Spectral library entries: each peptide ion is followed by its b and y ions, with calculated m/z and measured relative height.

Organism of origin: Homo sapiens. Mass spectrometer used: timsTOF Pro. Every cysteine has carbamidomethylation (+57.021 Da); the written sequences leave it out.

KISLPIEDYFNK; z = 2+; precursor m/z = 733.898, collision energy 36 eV
```text
1338.694   213 "y11"
1320.683   197 "b11"
1225.610   170 "y10"
1206.641   59 "b10"
1138.578   261 "y9"
1059.572   133 "b9"
1025.494   314 "y8"
928.441   64 "y7"
896.509   372 "b8"
815.357   117 "y6"
781.482   309 "b7"
686.314   229 "y5"
652.439   176 "b6"
571.287   484 "y4"
442.302   1000 "b4"
408.224   239 "y3"
329.218   324 "b3"
261.156   138 "y2"
242.186   255 "b2"
```

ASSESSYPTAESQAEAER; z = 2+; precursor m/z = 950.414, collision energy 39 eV
```text
1596.666   193 "b16"
1525.677   114 "y14"
1438.645   482 "y13"
1351.612   184 "y12"
1325.549   237 "b13"
1188.549   456 "y11"
1110.459   465 "b11"
1091.496   114 "y10"
990.449   237 "y9"
981.416   702 "b10"
919.412   474 "y8"
910.379   500 "b9"
809.331   491 "b8"
790.369   930 "y7"
712.278   956 "b7"
703.337   412 "y6"
575.278   491 "y5"
549.215   667 "b6"
504.241   728 "y4"
462.183   386 "b5"
375.199   675 "y3"
375.151   1000 "b4"
304.162   430 "y2"
```

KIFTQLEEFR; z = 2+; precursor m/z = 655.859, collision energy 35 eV
```text
1182.615   363 "y9"
1069.531   1000 "y8"
989.530   326 "b8"
922.463   556 "y7"
860.488   207 "b7"
821.415   785 "y6"
693.357   978 "y5"
580.273   556 "y4"
490.302   348 "b4"
451.230   578 "y3"
389.255   74 "b3"
322.187   481 "y2"
242.186   696 "b2"
```

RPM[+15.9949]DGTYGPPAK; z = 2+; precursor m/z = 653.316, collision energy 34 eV
```text
1159.520   218 "b11"
1149.525   368 "y11"
991.430   248 "b9"
905.436   203 "y9"
894.377   474 "b8"
837.356   256 "b7"
790.409   308 "y8"
674.293   211 "b6"
632.340   624 "y6"
573.245   226 "b5"
516.224   594 "b4"
469.277   519 "y5"
412.255   1000 "y4"
401.197   797 "b3"
315.203   481 "y3"
254.161   594 "b2"
```

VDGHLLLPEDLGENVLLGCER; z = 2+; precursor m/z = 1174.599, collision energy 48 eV
```text
1600.764   129 "y14"
1259.641   237 "y11"
1089.557   441 "b10"
960.493   452 "y8"
748.435   817 "b7"
747.382   462 "y6"
635.351   796 "b6"
634.298   312 "y5"
522.267   1000 "b5"
521.214   796 "y4"
409.183   495 "b4"
```

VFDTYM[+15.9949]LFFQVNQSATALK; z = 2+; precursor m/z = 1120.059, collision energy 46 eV
```text
1466.800   266 "y13"
1206.648   128 "y11"
1180.538   128 "b9"
1059.579   372 "y10"
1033.470   319 "b8"
931.521   787 "y9"
886.401   468 "b7"
832.452   713 "y8"
773.317   106 "b6"
718.409   394 "y7"
626.282   160 "b5"
590.351   1000 "y6"
432.282   521 "y4"
331.234   394 "y3"
```

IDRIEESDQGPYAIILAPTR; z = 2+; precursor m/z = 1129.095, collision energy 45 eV
```text
1299.742   151 "y12"
1240.580   267 "b11"
1143.528   698 "b10"
1086.506   686 "b9"
958.448   291 "b8"
627.346   570 "b5"
557.341   128 "y5"
444.257   1000 "y4"
373.219   558 "y3"
```

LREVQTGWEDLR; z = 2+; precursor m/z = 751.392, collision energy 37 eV
```text
1232.591   204 "y10"
1214.580   222 "b10"
1103.548   132 "y9"
1099.553   281 "b9"
1004.480   216 "y8"
876.421   138 "y7"
784.431   287 "b7"
775.373   263 "y6"
727.410   293 "b6"
718.352   144 "y5"
626.362   383 "b5"
498.303   365 "b4"
403.230   389 "y3"
399.235   287 "b3"
288.203   1000 "y2"
```

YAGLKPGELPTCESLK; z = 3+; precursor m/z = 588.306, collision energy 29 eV
```text
1230.604   168 "y11"
1133.551   90 "y10"
947.487   49 "y8"
929.509   197 "b9"
834.403   377 "y7"
816.425   443 "b8"
800.424   545 "y15++"
764.906   336 "y14++"
737.350   500 "y6"
736.395   410 "y13++"
687.382   287 "b7"
679.853   176 "y12++"
636.302   115 "y5"
615.805   451 "y11++"
564.308   275 "b11++"
533.308   94 "b5"
476.271   184 "y4"
417.705   1000 "y7++"
408.716   279 "b8++"
405.213   291 "b4"
347.229   139 "y3"
292.129   254 "b3"
235.108   262 "b2"
```

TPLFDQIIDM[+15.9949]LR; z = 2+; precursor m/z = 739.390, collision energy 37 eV
```text
1303.660   180 "b11"
1279.672   166 "y10"
1190.576   360 "b10"
1166.587   626 "y9"
1043.541   72 "b9"
1019.519   1000 "y8"
928.514   317 "b8"
904.492   425 "y7"
815.430   209 "b7"
776.433   669 "y6"
702.346   417 "b6"
663.349   942 "y5"
574.287   281 "b5"
550.265   417 "y4"
459.260   345 "b4"
435.238   403 "y3"
312.192   360 "b3"
```

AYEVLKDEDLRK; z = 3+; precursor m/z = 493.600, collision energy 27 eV
```text
1016.573   330 "y8"
903.489   474 "y7"
819.425   526 "b7"
775.394   1000 "y6"
704.398   433 "b6"
704.378   546 "y11++"
660.367   464 "y5"
622.846   691 "y10++"
558.325   536 "y9++"
531.325   217 "y4"
508.790   680 "y8++"
452.248   103 "y7++"
416.298   701 "y3"
364.150   938 "b3"
235.108   577 "b2"
```